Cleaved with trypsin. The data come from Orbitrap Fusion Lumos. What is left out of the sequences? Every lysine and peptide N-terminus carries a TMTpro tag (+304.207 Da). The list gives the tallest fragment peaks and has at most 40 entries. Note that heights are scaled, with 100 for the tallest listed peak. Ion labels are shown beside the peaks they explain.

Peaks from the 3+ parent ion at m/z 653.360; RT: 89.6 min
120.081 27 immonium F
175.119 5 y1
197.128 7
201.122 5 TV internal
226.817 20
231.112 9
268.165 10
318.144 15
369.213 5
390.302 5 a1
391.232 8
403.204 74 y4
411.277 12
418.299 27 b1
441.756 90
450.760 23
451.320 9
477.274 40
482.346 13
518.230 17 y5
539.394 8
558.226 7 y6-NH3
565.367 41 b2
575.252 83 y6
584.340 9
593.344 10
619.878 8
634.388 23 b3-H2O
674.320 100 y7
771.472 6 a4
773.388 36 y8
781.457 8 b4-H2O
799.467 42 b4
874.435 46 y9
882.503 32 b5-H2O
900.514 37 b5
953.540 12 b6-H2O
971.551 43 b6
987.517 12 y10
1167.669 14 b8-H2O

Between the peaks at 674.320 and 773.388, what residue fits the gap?
For a gap of 99.068, the match is valine (V), with residue mass 99.068.

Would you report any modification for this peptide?
None.

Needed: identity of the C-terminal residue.
Arginine, written R.

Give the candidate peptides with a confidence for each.
IFSFTALTVVGDGNGR
Assignment confidence: confident, 99%